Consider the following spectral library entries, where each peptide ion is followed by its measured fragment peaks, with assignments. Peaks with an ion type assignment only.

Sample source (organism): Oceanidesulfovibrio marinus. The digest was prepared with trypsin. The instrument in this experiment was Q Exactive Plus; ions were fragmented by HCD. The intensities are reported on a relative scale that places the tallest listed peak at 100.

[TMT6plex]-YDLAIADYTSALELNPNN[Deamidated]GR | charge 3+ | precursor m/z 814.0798
(102.055,2) (immonium E)
(136.076,100) (immonium Y)
(157.133,3) (int LA-CO)
(158.092,2) (y1-NH3)
(159.076,2) (int SA)
(175.119,7) (y1)
(185.128,5) (int LA)
(187.071,4) (int AD)
(212.103,3) (int NP)
(215.139,4) (int LE-CO)
(230.170,5) (whole tag)
(232.140,62) (y2)
(237.123,2) (int YT-CO)
(243.134,10) (int LE)
(247.108,4) (int YT-H2O)
(251.102,7) (int DY-CO)
(265.118,4) (int YT)
(272.161,2) (int SAL)
(279.097,4) (int DY)
(300.155,11) (int DLA)
(314.170,2) (int ALE)
(329.157,4) (y3-H2O)
(347.167,11) (y3)
(350.135,3) (int ADY)
(362.134,5) (int DYT-H2O)
(380.145,3) (int DYT)
(401.203,3) (int SALE)
(444.183,3) (y4-NH3)
(451.182,2) (int ADYT)
(461.209,3) (y4)
(508.261,6) (b2)
(541.235,5) (y5-NH3)
(558.263,51) (y5)
(621.344,8) (b3)
(655.279,5) (y6-NH3)
(672.306,36) (y6)
(692.381,45) (b4)
(785.389,27) (y7)
(805.466,32) (b5)
(876.503,17) (b6)
(914.432,25) (y8)
(991.530,62) (b7)
(1027.516,18) (y9)
(1098.554,7) (y10)
(1136.573,2) (b8-H2O)
(1154.591,9) (b8)
(1185.585,10) (y11)
(1237.634,2) (b9-H2O)
(1255.638,2) (b9)
(1286.633,4) (y12)
(1324.660,2) (b10-H2O)
(1342.673,2) (b10)
(1413.705,2) (b11)
Reliability: almost certain, 99%

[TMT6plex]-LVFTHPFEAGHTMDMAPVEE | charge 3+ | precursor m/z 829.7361
(102.055,10) (immonium E)
(104.053,7) (immonium M)
(110.071,38) (immonium H)
(148.060,16) (y1)
(230.170,65) (whole tag)
(259.092,100) (y2-H2O)
(268.166,7) (int APV)
(277.103,28) (y2)
(315.259,8) (a1)
(326.171,45) (int PVE)
(343.254,27) (b1)
(414.254,11) (b5++)
(442.324,14) (b2)
(473.223,78) (y4)
(544.262,8) (y5)
(589.388,26) (b3)
(690.438,28) (b4)
(733.392,21) (b11++)
(774.915,11) (b12-H2O++)
(783.915,23) (b12++)
(827.498,32) (b5)
(849.441,7) (b13++)
(849.938,9) (b13++ isotope)
(897.949,10) (b14-H2O++)
(906.951,80) (b14++)
(963.466,7) (b15-H2O++)
(972.470,38) (b15++)
(998.988,12) (b16-H2O++)
(1007.987,38) (b16++)
Reliability: almost certain, 99%

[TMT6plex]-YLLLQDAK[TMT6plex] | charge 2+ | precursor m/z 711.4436
(136.076,95) (immonium Y)
(230.170,100) (whole tag)
(365.238,8) (a1)
(376.275,49) (y1)
(393.233,22) (b1)
(447.312,74) (y2)
(506.317,22) (b2)
(562.338,11) (y3)
(619.403,23) (b3)
(690.400,13) (y4)
(702.931,7) (prec-NH3++)
(732.488,12) (b4)
(803.485,16) (y5)
(916.565,11) (y6)
(975.572,17) (b6)
(1029.648,8) (y7)
Reliability: almost certain, 99%

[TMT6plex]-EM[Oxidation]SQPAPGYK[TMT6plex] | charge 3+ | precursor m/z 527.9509
(101.071,7) (immonium Q)
(102.055,3) (immonium E)
(136.075,17) (immonium Y)
(230.170,32) (whole tag)
(347.210,43) (y4++)
(358.265,4) (y1-H2O)
(359.211,6) (b1)
(376.274,39) (y1)
(486.770,9) (y7-NH3++)
(506.246,16) (b2)
(539.337,12) (y2)
(575.267,5) (b3-H2O)
(593.279,9) (b3)
(596.358,21) (y3)
(657.338,9) (b4-CH4SO)
(693.343,7) (a4)
(693.411,100) (y4)
(721.337,54) (b4)
(825.426,6) (b6-CH4SO)
(889.427,8) (b6)
Reliability: almost certain, 99%